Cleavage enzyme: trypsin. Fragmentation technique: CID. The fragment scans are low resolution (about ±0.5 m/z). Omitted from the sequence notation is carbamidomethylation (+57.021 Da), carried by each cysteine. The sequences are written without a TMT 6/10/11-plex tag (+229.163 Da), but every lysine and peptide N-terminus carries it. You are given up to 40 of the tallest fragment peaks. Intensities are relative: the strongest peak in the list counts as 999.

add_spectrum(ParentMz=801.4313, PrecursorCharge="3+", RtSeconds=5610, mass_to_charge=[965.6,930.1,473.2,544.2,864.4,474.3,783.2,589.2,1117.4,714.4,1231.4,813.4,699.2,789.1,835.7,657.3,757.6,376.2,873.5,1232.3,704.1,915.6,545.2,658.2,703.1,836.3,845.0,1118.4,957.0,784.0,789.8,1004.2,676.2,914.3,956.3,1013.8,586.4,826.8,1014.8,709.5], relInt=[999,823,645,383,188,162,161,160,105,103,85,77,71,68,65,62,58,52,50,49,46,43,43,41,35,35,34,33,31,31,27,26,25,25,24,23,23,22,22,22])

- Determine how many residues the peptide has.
  A total of 17 residues.

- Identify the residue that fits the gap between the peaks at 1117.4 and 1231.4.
  The spacing of 114.0 matches asparagine (N), whose residue mass is 114.0.

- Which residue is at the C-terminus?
  K, that is, lysine.

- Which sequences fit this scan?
  1. YYYWVINPADSSGIAPK - 99%

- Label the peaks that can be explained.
  376.2 y1
473.2 y2
474.3 y2 13C
544.2 y3
545.2 y3 13C
586.4 y10++
657.3 y4
714.4 y5
845.0 b12++
864.4 b13-H2O++
873.5 b13++
930.1 b14++
956.3 b15-H2O++
965.6 b15++
1117.4 b6
1118.4 b6 13C
1231.4 b7
1232.3 b7 13C

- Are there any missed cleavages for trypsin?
  No missed sites.

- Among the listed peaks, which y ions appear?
  y1, y2, y3, y4, y5 and y10.